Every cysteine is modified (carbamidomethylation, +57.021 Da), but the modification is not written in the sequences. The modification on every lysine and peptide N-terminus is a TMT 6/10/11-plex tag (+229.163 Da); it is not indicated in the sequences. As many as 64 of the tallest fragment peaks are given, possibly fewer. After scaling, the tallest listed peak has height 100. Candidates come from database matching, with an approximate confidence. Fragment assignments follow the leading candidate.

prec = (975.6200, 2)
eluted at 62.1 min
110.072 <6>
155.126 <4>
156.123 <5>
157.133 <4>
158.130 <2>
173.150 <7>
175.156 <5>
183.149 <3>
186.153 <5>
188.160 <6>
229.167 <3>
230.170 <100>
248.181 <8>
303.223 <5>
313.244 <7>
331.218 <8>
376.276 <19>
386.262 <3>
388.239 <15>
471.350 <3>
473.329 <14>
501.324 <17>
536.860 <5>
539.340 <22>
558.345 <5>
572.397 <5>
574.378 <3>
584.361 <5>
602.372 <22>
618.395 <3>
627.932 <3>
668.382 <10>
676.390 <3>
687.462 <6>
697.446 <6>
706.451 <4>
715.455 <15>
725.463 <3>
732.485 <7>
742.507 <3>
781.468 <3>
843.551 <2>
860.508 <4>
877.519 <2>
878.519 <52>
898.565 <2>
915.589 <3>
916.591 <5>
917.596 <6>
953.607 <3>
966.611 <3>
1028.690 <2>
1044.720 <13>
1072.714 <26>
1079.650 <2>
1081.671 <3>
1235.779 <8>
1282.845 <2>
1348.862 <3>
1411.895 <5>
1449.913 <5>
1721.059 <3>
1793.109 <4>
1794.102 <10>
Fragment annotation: 230.17 whole tag, 303.22 a1, 331.22 b1, 376.28 y1, 388.24 b2, 471.35 internal LK, 473.33 a3, 501.32 b3, 536.86 b6^2+, 539.34 y2, 572.40 internal TLK, 574.38 a4, 584.36 b4-18, 602.37 b4, 618.40 y6^2+, 668.38 y3, 687.46 a5, 697.45 b5-18, 706.45 b9^2+, 715.46 b5, 725.46 y8^2+, 781.47 y4, 860.51 y5-18, 878.52 y5, 966.61 precursor-18^2+, 1044.72 a6, 1072.71 b6, 1235.78 y6, 1282.85 b8, 1348.86 y7, 1411.90 b9, 1449.91 y8
Possible sequences:
#1 TGITLKPLEYK (0.99)
Modified residues: only the fixed ones; Monoisotopic mass: 1949.2170 Da; Error: +4.3 ppm; Matched intensity: 75%; Cleavages seen: 10 of 10; From protein: Myosin-binding protein C, fast-type (Mybpc2, Q5XKE0); Order not shown by the fragments: none

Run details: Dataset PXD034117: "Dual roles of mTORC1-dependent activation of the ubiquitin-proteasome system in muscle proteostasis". The sample analysed here came from Mus musculus. The sample: material: skeletal muscle. Digest: trypsin. Analysis was carried out on Q Exactive HF.